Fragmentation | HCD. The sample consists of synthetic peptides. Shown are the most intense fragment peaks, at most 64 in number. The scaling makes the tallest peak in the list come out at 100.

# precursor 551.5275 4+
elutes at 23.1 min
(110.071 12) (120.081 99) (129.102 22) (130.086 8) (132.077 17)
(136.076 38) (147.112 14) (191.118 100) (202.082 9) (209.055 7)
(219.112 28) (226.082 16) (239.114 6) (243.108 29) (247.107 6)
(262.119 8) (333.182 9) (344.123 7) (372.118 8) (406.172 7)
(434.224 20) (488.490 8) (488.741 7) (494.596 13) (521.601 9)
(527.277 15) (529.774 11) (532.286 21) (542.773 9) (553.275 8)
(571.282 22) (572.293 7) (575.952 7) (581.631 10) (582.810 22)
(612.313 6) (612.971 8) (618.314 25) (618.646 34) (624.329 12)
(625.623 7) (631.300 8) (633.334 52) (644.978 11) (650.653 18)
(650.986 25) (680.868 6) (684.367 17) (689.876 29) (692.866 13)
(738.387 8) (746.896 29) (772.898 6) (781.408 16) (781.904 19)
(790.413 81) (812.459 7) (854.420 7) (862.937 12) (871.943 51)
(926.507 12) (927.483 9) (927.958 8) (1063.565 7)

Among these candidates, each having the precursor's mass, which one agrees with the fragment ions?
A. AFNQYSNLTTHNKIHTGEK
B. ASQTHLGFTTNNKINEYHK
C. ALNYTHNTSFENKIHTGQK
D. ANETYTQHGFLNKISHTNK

Result: A, AFNQYSNLTTHNKIHTGEK.

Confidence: 0.99
Ion assignments:
y1: 147.112
y4: 434.224
y5: 571.282
y6: 684.367
y7: 812.459
y8: 926.507
y9: 1063.565
y9++: 532.286
y10++: 582.810
y11++: 633.334
y12++: 689.876
y13++: 746.896
y14++: 790.413
y14+++: 527.277
y15++: 871.943
y15+++: 581.631
b2: 219.112
y1-H2O: 129.102
y1-NH3: 130.086
y5-H2O: 553.275
y12-H2O++: 680.868
y13-NH3++: 738.387
y14-H2O++: 781.408
y14-NH3++: 781.904
y15-H2O++: 862.937
a2: 191.118
internal SN: 202.082
internal TH: 239.114
internal NQ: 243.108
internal FN: 262.119
internal NQY: 406.172
H immonium: 110.071
F immonium: 120.081
Y immonium: 136.076